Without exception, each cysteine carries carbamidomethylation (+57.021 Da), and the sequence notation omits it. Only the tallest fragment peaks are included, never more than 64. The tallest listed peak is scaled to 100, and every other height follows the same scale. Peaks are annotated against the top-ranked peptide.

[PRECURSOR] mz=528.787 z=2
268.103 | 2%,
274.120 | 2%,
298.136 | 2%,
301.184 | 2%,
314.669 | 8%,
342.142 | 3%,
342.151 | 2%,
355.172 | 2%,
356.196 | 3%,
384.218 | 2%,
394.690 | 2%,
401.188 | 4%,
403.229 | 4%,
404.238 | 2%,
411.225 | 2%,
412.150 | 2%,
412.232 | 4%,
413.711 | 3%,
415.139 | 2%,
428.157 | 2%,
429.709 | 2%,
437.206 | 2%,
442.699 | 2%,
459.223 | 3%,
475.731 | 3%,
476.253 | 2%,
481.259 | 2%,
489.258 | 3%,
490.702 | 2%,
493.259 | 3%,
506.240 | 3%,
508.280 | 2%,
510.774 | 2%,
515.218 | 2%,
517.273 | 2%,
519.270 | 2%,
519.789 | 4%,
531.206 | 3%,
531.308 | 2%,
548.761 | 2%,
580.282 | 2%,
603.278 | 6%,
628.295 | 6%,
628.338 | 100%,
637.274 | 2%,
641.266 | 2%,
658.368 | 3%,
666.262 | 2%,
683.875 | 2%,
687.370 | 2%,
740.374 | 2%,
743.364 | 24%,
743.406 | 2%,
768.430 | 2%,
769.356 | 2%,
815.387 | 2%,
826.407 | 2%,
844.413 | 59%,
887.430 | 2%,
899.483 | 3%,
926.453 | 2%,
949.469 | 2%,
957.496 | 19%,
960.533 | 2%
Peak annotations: 403.229 y(3) +IDR | 628.338 y(5) +PQ | 314.669 y(5)^2 | 743.364 y(6) +D | 844.413 y(7) +T | 957.496 y(8) +L | 826.407 y(7)-18 | 411.225 b(4)-18 | 508.280 b(5)-18
Proposed peptide: VLTDPQIDR (prob. 99%)
Chemical formula: C45H77N13O16; Theoretical neutral mass: 1055.5611 Da; Matched intensity: 62%; Cleavages seen: 5 of 8; From protein: SAM-dependent methyltransferase (CCNA_02530, A0A0H3CA07); Species: Caulobacter vibrioides; Measured neutral mass: 1055.559 Da

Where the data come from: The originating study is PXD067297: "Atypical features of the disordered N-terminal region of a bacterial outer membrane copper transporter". The sample was sourced from Caulobacter vibrioides NA1000. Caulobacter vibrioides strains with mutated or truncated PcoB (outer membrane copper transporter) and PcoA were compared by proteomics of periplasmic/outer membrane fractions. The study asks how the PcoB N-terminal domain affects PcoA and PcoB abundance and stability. Conditions of this sample: strain: NA1000; medium: PYE. Proteins were digested with trypsin. MS used: timsTOF Pro.